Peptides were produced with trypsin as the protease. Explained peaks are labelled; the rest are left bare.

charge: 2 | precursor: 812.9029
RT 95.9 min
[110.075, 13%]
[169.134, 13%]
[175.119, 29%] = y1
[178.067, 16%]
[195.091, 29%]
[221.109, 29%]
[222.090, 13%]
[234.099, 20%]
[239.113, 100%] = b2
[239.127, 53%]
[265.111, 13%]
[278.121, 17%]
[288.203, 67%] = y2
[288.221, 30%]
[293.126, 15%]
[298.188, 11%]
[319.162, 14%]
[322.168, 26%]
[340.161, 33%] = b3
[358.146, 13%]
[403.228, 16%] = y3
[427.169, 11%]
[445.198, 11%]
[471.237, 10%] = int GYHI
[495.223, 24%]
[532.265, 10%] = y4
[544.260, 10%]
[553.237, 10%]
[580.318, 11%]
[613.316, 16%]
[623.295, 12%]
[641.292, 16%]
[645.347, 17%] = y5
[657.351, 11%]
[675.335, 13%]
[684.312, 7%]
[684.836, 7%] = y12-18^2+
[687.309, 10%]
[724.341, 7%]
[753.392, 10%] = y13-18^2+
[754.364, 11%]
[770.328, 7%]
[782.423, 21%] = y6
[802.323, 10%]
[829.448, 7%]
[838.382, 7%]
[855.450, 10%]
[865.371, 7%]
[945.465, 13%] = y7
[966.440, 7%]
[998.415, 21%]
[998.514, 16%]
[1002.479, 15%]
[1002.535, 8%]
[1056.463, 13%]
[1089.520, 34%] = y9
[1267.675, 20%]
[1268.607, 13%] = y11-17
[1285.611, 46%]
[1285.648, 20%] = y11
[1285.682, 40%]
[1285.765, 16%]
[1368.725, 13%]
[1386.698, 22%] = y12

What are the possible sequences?
THTPVSGYHIEDLR
Match confidence: firm

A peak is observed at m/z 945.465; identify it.
Peak m/z 945.465 -> y7: the last 7 residues (YHIEDLR), charge 1+.

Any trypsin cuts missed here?
Count: 0.

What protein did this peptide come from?
Transcription termination factor Rho (rho, P56466, Helicobacter pylori), residues 16 to 29.